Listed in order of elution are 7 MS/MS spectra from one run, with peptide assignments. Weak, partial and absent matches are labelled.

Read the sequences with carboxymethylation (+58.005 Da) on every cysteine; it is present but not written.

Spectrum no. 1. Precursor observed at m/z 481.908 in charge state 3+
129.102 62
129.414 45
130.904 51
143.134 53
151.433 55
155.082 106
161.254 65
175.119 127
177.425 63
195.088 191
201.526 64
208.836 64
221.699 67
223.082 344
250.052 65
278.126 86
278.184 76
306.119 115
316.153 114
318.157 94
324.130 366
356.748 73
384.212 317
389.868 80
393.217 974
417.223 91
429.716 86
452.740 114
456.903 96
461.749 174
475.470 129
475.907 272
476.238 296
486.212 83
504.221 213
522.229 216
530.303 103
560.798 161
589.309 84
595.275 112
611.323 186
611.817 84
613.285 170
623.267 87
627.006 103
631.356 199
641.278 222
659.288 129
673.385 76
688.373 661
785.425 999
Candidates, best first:
#1 (+27.99)-GHTPTHPGTLNQR [85%]
#2 anything else [15%]
Explained peaks: {"internal-PG": 155.08, "y1": 175.12, "a2": 195.09, "b2": 223.08, "b3-H2O": 306.12, "b3": 324.13, "y7-H2O++": 384.21, "y7++": 393.22, "y3": 417.22, "y8-H2O++": 452.74, "y8++": 461.75, "prec-H2O+++": 475.91, "prec-NH3+++": 476.24, "b5-H2O": 504.22, "b5": 522.23, "y4": 530.30, "y10++": 560.80, "y11++": 611.32, "y5": 631.36, "b6-H2O": 641.28, "b6": 659.29, "y6": 688.37, "y7": 785.43}

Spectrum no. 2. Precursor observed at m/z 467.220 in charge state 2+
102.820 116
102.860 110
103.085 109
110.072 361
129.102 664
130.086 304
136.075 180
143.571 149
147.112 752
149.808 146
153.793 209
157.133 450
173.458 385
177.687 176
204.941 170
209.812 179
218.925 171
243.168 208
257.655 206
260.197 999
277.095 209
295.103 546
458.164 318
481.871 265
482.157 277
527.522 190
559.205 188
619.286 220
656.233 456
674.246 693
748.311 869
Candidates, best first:
#1 (+27.99)-EHYTDLK [80%]
#2 anything else [20%]
Explained peaks: {"Imm-H": 110.07, "y1-H2O": 129.10, "y1-NH3": 130.09, "Imm-Y": 136.08, "y1": 147.11, "y2-NH3": 243.17, "y2": 260.20, "b2-H2O": 277.10, "b2": 295.10, "b3": 458.16, "b4": 559.21, "b5-H2O": 656.23, "b5": 674.25}

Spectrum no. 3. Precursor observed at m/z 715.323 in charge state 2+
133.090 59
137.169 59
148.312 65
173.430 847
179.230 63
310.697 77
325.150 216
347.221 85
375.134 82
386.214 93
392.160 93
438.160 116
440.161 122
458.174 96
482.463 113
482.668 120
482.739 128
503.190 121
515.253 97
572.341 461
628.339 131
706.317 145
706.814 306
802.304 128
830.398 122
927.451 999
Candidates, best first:
#1 (+27.99)-KGCQPSDIENPR [75%]
#2 K(+27.99)GCQPSDIENPR [10%]
#3 anything else [15%]
The peaks do not settle the modification site.
Explained peaks, taking the likeliest candidate: {"b3": 375.13, "y3": 386.21, "b4": 503.19, "y4": 515.25, "y5": 628.34, "prec-H2O++": 706.32, "prec-NH3++": 706.81, "b7": 802.30, "y7": 830.40, "y8": 927.45}

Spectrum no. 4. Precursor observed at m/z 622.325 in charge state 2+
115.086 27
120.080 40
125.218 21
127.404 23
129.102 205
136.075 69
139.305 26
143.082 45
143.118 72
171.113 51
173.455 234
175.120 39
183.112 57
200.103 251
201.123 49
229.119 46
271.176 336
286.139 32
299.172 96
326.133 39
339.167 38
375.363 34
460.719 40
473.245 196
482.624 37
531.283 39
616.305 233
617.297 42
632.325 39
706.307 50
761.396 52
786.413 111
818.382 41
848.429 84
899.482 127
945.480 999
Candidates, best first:
#1 AAGVPSAS(+27.99)ITWR [60%]
#2 AAGVPSASIT(+27.99)WR [25%]
#3 anything else [15%]
The peaks do not settle the modification site.
Explained peaks, taking the likeliest candidate: {"a2": 115.09, "b2": 143.08, "y1": 175.12, "b3": 200.10, "internal-S(+27.99)I-CO": 201.12, "internal-S(+27.99)I": 229.12, "a4": 271.18, "b4": 299.17, "y8++": 473.25, "y6": 761.40, "y7": 848.43, "y8": 945.48}

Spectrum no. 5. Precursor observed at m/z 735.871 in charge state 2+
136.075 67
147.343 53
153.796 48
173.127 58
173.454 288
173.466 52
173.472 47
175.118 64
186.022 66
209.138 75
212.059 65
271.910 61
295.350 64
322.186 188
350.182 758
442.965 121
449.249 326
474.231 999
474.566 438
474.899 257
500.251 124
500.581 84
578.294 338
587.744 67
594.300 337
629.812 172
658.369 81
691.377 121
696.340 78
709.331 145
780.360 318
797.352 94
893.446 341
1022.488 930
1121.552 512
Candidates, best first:
#1 (+27.99)-IAHVELADAGQYR [85%]
#2 anything else [15%]
Explained peaks: {"Imm-Y": 136.08, "y1": 175.12, "a3": 322.19, "b3": 350.18, "b4": 449.25, "b5": 578.29, "y5": 594.30, "y11++": 629.81, "b6": 691.38, "y6": 709.33, "y7": 780.36, "y8": 893.45, "y9": 1022.49, "y10": 1121.55}

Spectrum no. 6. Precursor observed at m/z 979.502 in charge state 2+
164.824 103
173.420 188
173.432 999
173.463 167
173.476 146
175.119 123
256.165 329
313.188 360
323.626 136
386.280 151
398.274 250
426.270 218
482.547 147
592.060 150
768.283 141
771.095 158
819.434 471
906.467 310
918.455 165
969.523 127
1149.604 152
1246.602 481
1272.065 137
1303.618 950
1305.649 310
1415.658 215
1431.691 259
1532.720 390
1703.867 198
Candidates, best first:
#1 (+27.99)-VKGITQGPNESPSAFLER [55%]
#2 VK(+27.99)GITQGPNESPSAFLER [35%]
The peaks do not settle the modification site.
Explained peaks, taking the likeliest candidate: {"y1": 175.12, "b2": 256.17, "b3": 313.19, "a4": 398.27, "b4": 426.27, "y7": 819.43, "y8": 906.47, "y11": 1246.60, "y12": 1303.62, "b13-H2O": 1305.65, "y13": 1431.69, "y14": 1532.72}

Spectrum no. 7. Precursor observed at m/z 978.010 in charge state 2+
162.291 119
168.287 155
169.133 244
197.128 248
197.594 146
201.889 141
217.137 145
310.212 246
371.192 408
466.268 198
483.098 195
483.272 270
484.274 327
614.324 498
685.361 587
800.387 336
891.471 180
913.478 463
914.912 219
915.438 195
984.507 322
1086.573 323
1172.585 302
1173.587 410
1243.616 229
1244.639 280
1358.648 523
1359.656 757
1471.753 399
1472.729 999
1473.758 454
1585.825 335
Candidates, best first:
#1 SSPVIIDASTAIDAPS(+27.99)NLR [85%]
#2 anything else [15%]
Explained peaks: {"internal-PV-CO": 169.13, "internal-PV": 197.13, "internal-PVI": 310.21, "b4": 371.19, "b5-H2O": 466.27, "b5": 484.27, "y5": 614.32, "y6": 685.36, "y7": 800.39, "y8": 913.48, "y9": 984.51, "y11": 1172.59, "y11 isotope": 1173.59, "y12": 1243.62, "y13": 1358.65, "y13 isotope": 1359.66}

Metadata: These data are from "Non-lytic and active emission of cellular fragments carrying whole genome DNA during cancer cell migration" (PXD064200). The sample was sourced from Mus musculus. The study characterises large non-lytic cellular fragments, termed motile vesicles (MoVes), released by migrating cancer cells, and asks whether they carry genomic DNA and distinct proteins. Vesicle proteins isolated from the conditioned medium of mouse 4T1 breast cancer cells were profiled by LC-MS/MS. Only one run is deposited here, so no comparisons are supported. EV proteins from 200 ml conditioned medium; 20 µg in-gel stacking, DTT reduction, alkylation, trypsin; C18 nanoLC 3 h gradient; Orbitrap Fusion DDA, MS1 120k, HCD 15k, top speed. The digest was prepared with trypsin. Measurements were performed with Orbitrap Fusion as the instrument.